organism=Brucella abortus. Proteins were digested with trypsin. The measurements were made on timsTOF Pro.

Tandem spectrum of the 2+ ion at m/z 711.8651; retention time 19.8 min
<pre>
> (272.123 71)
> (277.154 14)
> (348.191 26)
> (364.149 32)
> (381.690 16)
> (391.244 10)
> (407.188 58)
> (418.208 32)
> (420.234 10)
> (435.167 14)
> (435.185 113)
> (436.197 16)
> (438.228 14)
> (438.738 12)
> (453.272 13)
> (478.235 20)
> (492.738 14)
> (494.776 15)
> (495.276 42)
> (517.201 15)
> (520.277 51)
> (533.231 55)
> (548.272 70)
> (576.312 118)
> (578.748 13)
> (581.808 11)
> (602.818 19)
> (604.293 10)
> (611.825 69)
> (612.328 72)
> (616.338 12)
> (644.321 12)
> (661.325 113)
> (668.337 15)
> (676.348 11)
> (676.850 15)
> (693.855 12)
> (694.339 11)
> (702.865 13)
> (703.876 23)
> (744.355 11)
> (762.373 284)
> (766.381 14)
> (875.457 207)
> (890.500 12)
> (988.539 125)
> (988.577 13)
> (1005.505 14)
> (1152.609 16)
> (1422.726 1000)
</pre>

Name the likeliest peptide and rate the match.
  AEAYILTKDEGGR: almost certain

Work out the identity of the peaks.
[(418.21, "y4"), (533.23, "y5 +D"), (661.33, "y6 +K"), (762.37, "y7 +T"), (381.69, "y7^2+"), (875.46, "y8 +L"), (438.23, "y8^2+"), (988.54, "y9 +I"), (494.78, "y9^2+"), (576.31, "y10^2+ +Y"), (611.83, "y11^2+ +A"), (676.35, "y12^2+ +E"), (272.12, "b3 +AEA"), (435.19, "b4 +Y"), (548.27, "b5 +I"), (890.50, "b8 +LTK"), (744.36, "y7-H2O"), (602.82, "y11-H2O^2+"), (520.28, "a5"), (702.87, "precursor-H2O^2+"), (1422.73, "precursor"), (277.15, "int. YI"), (348.19, "int. AYI"), (364.15, "int. EAY"), (612.33, "y11^2+ isotope"), (676.85, "y12^2+ isotope")]